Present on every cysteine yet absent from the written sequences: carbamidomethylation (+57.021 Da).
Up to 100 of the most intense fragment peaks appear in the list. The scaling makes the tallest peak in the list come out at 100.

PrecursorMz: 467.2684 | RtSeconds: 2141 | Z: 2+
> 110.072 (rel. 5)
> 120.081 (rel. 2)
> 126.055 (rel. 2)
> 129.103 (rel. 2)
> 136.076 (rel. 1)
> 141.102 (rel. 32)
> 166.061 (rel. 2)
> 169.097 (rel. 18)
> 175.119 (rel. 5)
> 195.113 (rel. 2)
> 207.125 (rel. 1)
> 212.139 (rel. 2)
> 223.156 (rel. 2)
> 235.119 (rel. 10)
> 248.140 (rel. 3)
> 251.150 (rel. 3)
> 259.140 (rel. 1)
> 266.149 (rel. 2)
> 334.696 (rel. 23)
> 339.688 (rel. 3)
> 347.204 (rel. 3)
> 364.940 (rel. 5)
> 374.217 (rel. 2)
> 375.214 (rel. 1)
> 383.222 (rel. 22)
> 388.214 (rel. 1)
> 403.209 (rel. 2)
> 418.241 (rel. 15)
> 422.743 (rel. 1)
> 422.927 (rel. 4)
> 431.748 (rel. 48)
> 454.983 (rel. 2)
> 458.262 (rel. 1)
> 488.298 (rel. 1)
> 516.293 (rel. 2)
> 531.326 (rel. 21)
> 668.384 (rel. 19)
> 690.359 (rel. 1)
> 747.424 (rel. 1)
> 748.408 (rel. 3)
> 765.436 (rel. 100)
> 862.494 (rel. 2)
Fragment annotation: y1 (175.12), y3 (347.20), y4 (418.24), y5 (531.33), y6 (668.38), y6++ (334.70), y7 (765.44), y7++ (383.22), y8 (862.49), y8++ (431.75), b2 (169.10), b3 (266.15), b4 (403.21), b5 (516.29), y2-NH3 (259.14), y7-H2O (747.42), y7-NH3 (748.41), y7-H2O++ (374.22), y8-H2O++ (422.74), b3-H2O (248.14), a2 (141.10), a4 (375.21), a5 (488.30), p-H2O++ (458.26), int(PP) (195.11), int(PH-CO) (207.13), int(HL-CO) (223.16), int(PH) (235.12), int(HL) (251.15), imm H (110.07)
Putative IDs: {"APPHLAATR": 0.99}
Formula: C41H68N14O11
Precursor error: +3.3 ppm
Protein match: G-protein coupled receptor 6 (GPR6, P46095)
Location: 267-275
Protein's organism: Homo sapiens
Measured neutral mass: 932.522 Da
Order not shown by the fragments: A7-T8

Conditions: The origin of the sample is Homo sapiens. The data were collected using HCD fragmentation.